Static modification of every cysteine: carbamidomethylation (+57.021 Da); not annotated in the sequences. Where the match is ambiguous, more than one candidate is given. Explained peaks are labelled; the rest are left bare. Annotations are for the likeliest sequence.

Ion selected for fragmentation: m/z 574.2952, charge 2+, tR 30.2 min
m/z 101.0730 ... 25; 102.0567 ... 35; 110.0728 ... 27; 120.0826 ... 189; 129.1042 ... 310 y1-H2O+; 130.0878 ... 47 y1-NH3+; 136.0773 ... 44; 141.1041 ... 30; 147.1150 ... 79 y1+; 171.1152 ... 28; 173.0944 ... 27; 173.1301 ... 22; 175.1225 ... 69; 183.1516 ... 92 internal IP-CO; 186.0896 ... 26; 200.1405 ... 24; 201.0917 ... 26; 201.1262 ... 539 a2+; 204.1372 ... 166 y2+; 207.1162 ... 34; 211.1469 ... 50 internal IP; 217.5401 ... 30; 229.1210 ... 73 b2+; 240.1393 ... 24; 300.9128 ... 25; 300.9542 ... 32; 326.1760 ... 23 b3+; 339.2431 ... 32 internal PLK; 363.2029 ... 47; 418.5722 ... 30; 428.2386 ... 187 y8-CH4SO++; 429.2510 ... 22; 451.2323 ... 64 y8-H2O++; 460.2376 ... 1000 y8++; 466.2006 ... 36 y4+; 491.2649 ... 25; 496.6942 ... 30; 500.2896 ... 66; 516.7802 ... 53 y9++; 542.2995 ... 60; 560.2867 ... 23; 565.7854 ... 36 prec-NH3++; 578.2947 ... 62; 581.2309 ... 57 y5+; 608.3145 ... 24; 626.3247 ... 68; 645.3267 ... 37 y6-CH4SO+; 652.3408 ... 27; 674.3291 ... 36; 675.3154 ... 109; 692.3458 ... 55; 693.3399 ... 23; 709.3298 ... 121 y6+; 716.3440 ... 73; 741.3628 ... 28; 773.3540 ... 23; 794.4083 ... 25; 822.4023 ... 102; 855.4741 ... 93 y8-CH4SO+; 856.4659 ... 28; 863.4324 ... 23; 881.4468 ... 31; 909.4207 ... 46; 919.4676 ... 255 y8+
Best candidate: DIPLKDM[Oxidation]DGK (99%)
Backbone bonds with an ion: 8 of 9
Protein: ROK family protein (RAK27_01630, A0AAW9JLD6)
Location: 189-198
Species: Carnobacterium maltaromaticum
Neutral mass: 1146.576 Da
Order not fixed by the main ion series: M7-D8

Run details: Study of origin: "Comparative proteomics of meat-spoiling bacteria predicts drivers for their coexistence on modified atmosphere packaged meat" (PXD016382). Recorded for this sample: material: bacterial cells; medium: meat simulation medium; time: exponential growth phase. The digesting enzyme was trypsin. Data were collected with HCD fragmentation on Q Exactive HF-X.